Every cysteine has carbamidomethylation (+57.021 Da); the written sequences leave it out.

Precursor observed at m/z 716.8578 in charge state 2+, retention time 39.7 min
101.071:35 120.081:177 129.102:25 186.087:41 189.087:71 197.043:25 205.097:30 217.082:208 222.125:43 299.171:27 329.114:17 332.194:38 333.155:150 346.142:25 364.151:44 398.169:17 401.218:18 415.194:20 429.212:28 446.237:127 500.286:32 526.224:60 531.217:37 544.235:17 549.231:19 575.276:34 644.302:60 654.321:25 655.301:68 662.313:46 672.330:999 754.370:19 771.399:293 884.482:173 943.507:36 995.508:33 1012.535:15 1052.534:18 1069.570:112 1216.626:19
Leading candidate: SEFGQLVPENGQK
Estimated confidence: firm
Calculated monoisotopic mass: 1431.6994 Da | Intensity explained: 94% | Backbone bonds with an ion: 9 of 12 | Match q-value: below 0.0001 | Species: Sordaria macrospora
Annotation: y3 at 332.19, y4 at 446.24, y5 at 575.28, y6 at 672.33, y7 at 771.40, y8 at 884.48, y9 at 1012.54, y10 at 1069.57, y11 at 1216.63, b2 at 217.08, b3 at 364.15, b5 at 549.23, b6 at 662.31, y1-H2O at 129.10, y4-NH3 at 429.21, y6-H2O at 654.32, y6-NH3 at 655.30, y7-NH3 at 754.37, y9-NH3 at 995.51, y10-NH3 at 1052.53, b3-H2O at 346.14, b5-H2O at 531.22, b6-H2O at 644.30, a2 at 189.09, int GQ at 186.09, int FG at 205.10, int GQL at 299.17, int FGQ at 333.16, int PENG at 398.17, int PENGQ at 526.22, imm Q at 101.07, imm F at 120.08

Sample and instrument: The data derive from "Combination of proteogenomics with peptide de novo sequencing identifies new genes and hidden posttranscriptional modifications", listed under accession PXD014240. Species sampled: Sordaria macrospora. Sample details: strain: R19027 (wild type); genotype: wild type; genome: PRJNA391581; material: mycelium; time: 7 days; medium: BMM liquid medium; method: trypsin digestion, pH 8. The protease used was trypsin.